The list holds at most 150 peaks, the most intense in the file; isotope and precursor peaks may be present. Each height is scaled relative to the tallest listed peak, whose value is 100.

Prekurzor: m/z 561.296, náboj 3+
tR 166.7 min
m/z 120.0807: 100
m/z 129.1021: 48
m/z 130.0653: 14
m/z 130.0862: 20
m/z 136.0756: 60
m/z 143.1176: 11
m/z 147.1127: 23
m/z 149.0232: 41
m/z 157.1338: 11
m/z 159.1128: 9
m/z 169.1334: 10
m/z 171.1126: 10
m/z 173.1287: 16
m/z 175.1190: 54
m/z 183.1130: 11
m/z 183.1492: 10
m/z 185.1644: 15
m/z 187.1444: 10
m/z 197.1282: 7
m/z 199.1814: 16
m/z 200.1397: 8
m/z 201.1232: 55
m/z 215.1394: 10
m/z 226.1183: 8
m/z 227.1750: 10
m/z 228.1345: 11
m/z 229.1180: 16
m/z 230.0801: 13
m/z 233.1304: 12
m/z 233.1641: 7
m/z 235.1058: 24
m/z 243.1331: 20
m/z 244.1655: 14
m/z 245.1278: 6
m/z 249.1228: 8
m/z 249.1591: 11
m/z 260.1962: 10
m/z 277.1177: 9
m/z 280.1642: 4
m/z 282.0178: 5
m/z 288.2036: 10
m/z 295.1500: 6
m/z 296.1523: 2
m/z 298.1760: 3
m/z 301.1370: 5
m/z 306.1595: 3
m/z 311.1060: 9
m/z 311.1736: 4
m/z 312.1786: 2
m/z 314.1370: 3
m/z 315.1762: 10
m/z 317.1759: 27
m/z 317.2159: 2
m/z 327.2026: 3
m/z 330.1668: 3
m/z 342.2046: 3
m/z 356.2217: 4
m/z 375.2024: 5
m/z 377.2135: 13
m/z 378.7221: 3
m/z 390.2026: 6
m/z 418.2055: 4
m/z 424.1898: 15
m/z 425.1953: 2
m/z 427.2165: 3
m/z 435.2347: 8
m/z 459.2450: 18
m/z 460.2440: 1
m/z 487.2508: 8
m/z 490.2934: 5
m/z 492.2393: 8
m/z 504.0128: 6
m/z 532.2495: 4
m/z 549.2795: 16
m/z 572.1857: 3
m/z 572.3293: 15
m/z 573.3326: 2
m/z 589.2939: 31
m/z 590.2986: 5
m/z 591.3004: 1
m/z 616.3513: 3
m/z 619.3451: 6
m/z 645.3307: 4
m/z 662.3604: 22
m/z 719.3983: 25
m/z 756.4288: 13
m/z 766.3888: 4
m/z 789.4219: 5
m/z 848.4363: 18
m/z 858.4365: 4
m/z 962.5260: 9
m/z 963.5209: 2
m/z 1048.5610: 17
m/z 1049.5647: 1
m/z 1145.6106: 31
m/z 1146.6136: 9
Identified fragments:
m/z 175.1190: y_1 +R
m/z 459.2450: y_3 +FH
m/z 572.3293: y_4 +I
m/z 719.3983: y_5 +F
m/z 848.4363: y_6 +E
m/z 1048.5610: y_8 +SI
m/z 1145.6106: y_9 +P
m/z 424.1898: b_3 +IYM[+15.9949]
m/z 295.1500: y_2-NH3
m/z 249.1591: a_2
m/z 280.1642: LPS-H2O internal
m/z 298.1760: LPS internal
m/z 330.1668: SIE internal
m/z 390.2026: IEF internal
m/z 427.2165: PSIE internal
m/z 120.0807: immonium F
m/z 136.0756: immonium Y
m/z 296.1523: y_2-NH3+i
m/z 425.1953: b_3+i
m/z 460.2440: y_3+i
m/z 573.3326: y_4+i
m/z 1049.5647: y_8+i
m/z 1146.6136: y_9+i
Peptide: IYM[+15.9949]LPSIEFIFHR
Estimated confidence: near certain
Other contenders: none in contention
Chemical formula: C81H120N18O19S; Calculated mass: 1680.8698 Da; Intensity explained: 33%; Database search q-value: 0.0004; Observed mass: 1680.866 Da

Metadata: The sample is from Schistosoma mansoni. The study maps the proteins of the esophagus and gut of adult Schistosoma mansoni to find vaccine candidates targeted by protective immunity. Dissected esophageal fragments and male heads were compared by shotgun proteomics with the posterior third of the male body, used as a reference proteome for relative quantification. Recorded for this sample: material: male head; time: adult, 45 days after mouse infection; sex: male. The protease used was trypsin.